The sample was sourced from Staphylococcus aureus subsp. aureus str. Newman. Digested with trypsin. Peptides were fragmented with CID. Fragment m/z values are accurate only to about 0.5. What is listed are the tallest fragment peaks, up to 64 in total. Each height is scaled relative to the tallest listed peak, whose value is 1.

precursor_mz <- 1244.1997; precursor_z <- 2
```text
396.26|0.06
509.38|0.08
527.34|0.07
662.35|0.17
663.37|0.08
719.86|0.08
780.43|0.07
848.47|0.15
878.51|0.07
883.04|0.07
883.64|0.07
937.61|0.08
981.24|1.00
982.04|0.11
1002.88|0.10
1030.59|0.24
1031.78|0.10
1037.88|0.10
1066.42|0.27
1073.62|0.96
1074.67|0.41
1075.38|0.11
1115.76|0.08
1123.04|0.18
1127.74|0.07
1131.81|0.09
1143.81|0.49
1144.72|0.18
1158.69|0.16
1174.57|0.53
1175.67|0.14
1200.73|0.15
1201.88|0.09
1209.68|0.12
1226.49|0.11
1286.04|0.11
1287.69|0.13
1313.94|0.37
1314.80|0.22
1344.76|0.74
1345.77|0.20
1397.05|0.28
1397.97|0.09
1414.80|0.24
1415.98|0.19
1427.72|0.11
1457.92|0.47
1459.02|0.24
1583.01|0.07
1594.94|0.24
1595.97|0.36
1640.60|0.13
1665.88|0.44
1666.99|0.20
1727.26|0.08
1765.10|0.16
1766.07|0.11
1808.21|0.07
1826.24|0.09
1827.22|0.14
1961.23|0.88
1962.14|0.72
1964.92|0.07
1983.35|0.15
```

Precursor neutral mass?
The neutral mass is 2486.385 Da, from (m/z − 1.00728) × 2.

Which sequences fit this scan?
{"ATAIGIPVVAHLGLTPQSVGVMGYK[+8.0142]": "high"}

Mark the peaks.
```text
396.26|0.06 [b(5)-H2O]
509.38|0.08 [b(6)-H2O]
527.34|0.07 [b(6)]
662.35|0.17 [y(6)]
663.37|0.08 [y(6) isotope]
719.86|0.08 [unknown]
780.43|0.07 [unknown]
848.47|0.15 [y(8)]
878.51|0.07 [unknown]
883.04|0.07 [y(17)++]
883.64|0.07 [unknown]
937.61|0.08 [unknown]
981.24|1.00 [y(19)++]
982.04|0.11 [unknown]
1002.88|0.10 [unknown]
1030.59|0.24 [b(11)]
1031.78|0.10 [b(11) isotope]
1037.88|0.10 [y(20)++]
1066.42|0.27 [y(21)++]
1073.62|0.96 [y(10)]
1074.67|0.41 [y(10) isotope]
1075.38|0.11 [unknown]
1115.76|0.08 [a(12)]
1123.04|0.18 [y(22)++]
1127.74|0.07 [unknown]
1131.81|0.09 [unknown]
1143.81|0.49 [b(12)]
1144.72|0.18 [b(12) isotope]
1158.69|0.16 [unknown]
1174.57|0.53 [y(11)]
1175.67|0.14 [y(11) isotope]
1200.73|0.15 [b(13)]
1201.88|0.09 [b(13) isotope]
1209.68|0.12 [unknown]
1226.49|0.11 [unknown]
1286.04|0.11 [unknown]
1287.69|0.13 [y(12)]
1313.94|0.37 [b(14)]
1314.80|0.22 [b(14) isotope]
1344.76|0.74 [y(13)]
1345.77|0.20 [y(13) isotope]
1397.05|0.28 [b(15)-H2O]
1397.97|0.09 [b(15)-H2O isotope]
1414.80|0.24 [b(15)]
1415.98|0.19 [b(15) isotope]
1427.72|0.11 [unknown]
1457.92|0.47 [y(14)]
1459.02|0.24 [y(14) isotope]
1583.01|0.07 [unknown]
1594.94|0.24 [y(15)]
1595.97|0.36 [unknown]
1640.60|0.13 [unknown]
1665.88|0.44 [y(16)]
1666.99|0.20 [y(16) isotope]
1727.26|0.08 [b(18)]
1765.10|0.16 [y(17)]
1766.07|0.11 [y(17) isotope]
1808.21|0.07 [b(19)-H2O]
1826.24|0.09 [b(19)]
1827.22|0.14 [unknown]
1961.23|0.88 [y(19)]
1962.14|0.72 [y(19) isotope]
1964.92|0.07 [b(21)-NH3]
1983.35|0.15 [unknown]
```

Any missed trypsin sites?
None were missed.

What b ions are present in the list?
b6, b11, b12, b13, b14, b15, b18 and b19.

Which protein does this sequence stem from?
3-methyl-2-oxobutanoate hydroxymethyltransferase (panB, A6QK86), residues 125 to 149.

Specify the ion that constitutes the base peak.
The peak at m/z 981.24 is y(19)++: the last 19 residues (PVVAHLGLTPQSVGVMGYK), charge 2+.